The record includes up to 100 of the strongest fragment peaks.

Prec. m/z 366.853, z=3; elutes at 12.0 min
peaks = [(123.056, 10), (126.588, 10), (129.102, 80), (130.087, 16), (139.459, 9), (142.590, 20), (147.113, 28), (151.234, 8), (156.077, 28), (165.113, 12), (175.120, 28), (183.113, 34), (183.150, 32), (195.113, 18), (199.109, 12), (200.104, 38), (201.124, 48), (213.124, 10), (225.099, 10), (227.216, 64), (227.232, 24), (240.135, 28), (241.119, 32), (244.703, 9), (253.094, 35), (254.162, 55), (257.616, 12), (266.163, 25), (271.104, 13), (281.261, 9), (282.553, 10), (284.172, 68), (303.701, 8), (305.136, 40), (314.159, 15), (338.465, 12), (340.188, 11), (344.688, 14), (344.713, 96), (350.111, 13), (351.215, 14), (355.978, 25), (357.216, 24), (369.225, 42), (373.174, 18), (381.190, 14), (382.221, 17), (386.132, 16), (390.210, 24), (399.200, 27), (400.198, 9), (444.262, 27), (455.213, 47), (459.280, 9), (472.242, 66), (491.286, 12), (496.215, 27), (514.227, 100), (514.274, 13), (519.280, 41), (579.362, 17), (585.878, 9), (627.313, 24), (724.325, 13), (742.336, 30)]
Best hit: KEVDLDDHK
Confidence: near certain
Modifications: none; Monoisotopic mass: 1097.5353 Da; Explained intensity: 44%; Bond coverage: 6 of 8; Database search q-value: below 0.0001; Measured neutral mass: 1097.537 Da
Matched peaks: y1-H2O = 129.102; y1-NH3 = 130.087; y2(2+) = 142.590; y1 = 147.113; y3(2+) = 200.104; b2-H2O = 240.135; b2-NH3 = 241.119; y4(2+) = 257.616; y2-H2O = 266.163; y2 = 284.172; y5(2+) = 314.159; b3-NH3 = 340.188; b3 = 357.216; y3-H2O = 381.190; y3 = 399.200; b4-NH3 = 455.213; b4 = 472.242; y4-H2O = 496.215; y4 = 514.227; y5 = 627.313; y6-H2O = 724.325; y6 = 742.336

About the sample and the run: Organism(s): Danio rerio. The study asks how the germline-specific cap-binding protein eIF4E1b stores and represses maternal mRNAs in zebrafish. Interaction partners were identified by anti-GFP immunoprecipitation with mass spectrometry from oocytes and embryos expressing GFP-tagged eIF4E1b or eIF4E1c, with wild-type lysates as bead controls. TMT proteomics of embryo stages and proteomics of mutant gonads were also performed. Digestion was done with trypsin. Fragmentation: HCD.